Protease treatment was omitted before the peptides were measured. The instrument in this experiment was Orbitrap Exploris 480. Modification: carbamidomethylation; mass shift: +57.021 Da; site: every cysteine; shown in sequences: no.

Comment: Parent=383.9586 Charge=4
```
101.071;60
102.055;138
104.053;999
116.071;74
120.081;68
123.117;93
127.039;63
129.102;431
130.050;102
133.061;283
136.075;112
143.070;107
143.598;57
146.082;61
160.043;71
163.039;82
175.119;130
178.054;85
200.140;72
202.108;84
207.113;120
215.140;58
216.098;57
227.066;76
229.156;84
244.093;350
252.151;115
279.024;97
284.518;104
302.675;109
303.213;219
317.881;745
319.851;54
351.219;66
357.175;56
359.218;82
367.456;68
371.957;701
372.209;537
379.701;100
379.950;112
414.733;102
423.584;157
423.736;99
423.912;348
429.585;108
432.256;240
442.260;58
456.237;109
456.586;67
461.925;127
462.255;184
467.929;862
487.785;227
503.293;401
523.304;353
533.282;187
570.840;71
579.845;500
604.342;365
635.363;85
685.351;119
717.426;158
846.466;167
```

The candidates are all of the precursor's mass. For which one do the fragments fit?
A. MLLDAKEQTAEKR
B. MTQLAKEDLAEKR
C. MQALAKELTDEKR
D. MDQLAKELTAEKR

Option D: MDQLAKELTAEKR. b and y ions matched in the spectrum: 8 for A, 6 for B, 4 for C and 16 for D.

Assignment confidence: confident, 99%
Fragment matches:
101.07: imm(Q)
102.06: imm(E)
104.05: imm(M)
143.60: y2-NH3++
175.12: y1
200.14: int AK
215.14: int LT
216.10: int DQ-CO
244.09: int DQ
252.15: y4++
302.68: y5++
303.21: y2
357.18: int DQL
359.22: y6++
379.70: p-NH3++++
379.95: p-NH3++++ isotope
414.73: y7-H2O++
423.74: y7++
429.59: y11+++
432.26: y3
456.24: b8-H2O++
467.93: y12+++
487.79: y8++
503.29: y4
523.30: y9++
570.84: y10-H2O++
579.85: y10++
604.34: y5
635.36: y11-NH3++
717.43: y6
846.47: y7